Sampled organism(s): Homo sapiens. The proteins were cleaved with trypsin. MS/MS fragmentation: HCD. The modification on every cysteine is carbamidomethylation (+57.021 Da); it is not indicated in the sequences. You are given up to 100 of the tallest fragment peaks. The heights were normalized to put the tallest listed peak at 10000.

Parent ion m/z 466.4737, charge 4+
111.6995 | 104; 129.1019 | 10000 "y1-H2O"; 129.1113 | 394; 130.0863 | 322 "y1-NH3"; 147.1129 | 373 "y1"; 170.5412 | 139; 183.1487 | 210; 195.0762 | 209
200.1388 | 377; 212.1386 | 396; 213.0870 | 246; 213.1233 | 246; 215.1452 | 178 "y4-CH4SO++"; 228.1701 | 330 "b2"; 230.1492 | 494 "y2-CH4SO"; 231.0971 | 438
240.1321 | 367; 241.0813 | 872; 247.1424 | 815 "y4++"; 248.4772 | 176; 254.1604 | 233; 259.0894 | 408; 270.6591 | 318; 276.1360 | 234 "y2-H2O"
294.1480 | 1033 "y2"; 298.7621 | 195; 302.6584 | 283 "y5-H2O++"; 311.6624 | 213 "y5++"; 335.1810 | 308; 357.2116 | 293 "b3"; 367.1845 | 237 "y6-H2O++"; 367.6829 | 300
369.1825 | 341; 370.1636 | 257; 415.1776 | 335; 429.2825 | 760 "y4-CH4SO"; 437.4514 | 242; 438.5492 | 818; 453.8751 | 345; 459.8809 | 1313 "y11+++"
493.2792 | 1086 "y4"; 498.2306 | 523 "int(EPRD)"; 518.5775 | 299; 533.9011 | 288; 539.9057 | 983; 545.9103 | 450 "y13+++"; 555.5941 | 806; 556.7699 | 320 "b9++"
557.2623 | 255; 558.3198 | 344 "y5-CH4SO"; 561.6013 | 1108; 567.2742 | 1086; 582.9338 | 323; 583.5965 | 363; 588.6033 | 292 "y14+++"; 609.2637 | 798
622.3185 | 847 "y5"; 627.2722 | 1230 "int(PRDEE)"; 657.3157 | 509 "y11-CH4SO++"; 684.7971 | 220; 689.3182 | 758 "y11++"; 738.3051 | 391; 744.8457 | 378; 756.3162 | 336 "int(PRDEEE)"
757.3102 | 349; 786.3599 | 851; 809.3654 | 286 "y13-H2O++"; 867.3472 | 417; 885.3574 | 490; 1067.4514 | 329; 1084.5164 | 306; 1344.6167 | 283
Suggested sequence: VKEEPRDEEEEAKM[+15.9949]K
Reliability: 0.99
Mods: oxidation on M14 | Precursor error: -3.8 ppm | Share of listed intensity explained: 56% | Cleavages seen: 9 of 14 | Protein: DNA-directed RNA polymerase III subunit RPC4 (POLR3D, P05423) | Location: 219-233 | Protein's organism: Homo sapiens | Precursor neutral mass: 1861.866 Da